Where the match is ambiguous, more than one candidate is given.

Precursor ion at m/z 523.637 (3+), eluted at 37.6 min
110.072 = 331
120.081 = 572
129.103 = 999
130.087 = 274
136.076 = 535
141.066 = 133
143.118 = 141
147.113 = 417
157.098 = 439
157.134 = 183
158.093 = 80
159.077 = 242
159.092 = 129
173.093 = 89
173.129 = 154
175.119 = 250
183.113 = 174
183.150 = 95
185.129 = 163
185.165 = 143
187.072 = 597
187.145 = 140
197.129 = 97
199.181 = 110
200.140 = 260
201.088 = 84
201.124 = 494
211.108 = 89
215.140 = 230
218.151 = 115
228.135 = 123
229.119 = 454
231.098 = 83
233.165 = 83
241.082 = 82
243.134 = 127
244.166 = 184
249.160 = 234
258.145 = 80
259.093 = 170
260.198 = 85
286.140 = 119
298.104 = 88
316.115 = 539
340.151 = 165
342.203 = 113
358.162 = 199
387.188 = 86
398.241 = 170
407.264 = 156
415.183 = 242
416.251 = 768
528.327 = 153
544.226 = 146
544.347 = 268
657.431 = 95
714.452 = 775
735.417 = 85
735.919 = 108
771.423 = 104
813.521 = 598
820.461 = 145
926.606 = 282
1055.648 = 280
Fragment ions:
- 147.11: y1
- 218.15: y2
- 416.25: y4
- 544.35: y5
- 657.43: y6
- 714.45: y7
- 813.52: y8
- 407.26: y8++
- 1055.65: y10
- 528.33: y10++
- 735.42: y14++
- 157.10: b2
- 286.14: b3
- 415.18: b4
- 130.09: y1-NH3
- 200.14: y2-H2O
- 201.12: y2-NH3
- 398.24: y4-H2O
- 129.10: a2
- 258.15: a3
- 387.19: a4
- 159.08: internal GE-CO
- 173.09: internal TA
- 187.07: internal GE
- 211.11: internal EV-H2O
- 215.14: internal VE[Methyl]-CO
- 229.12: internal EV
- 231.10: internal EE-CO
- 241.08: internal EE-H2O
- 243.13: internal VE[Methyl]
- 259.09: internal EE
- 298.10: internal GEE-H2O
- 316.12: internal GEE
- 340.15: internal EEV-H2O
- 342.20: internal VE[Methyl]V
- 358.16: internal EEV
- 735.92: y14++ 13C
Call: VGEEVE[Methyl]VVGLKPTAK (0.60)
Measured neutral mass: 1567.889 Da

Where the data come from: Proteins were cut into peptides with trypsin. Spectra from Q Exactive HF, fragmentation method HCD.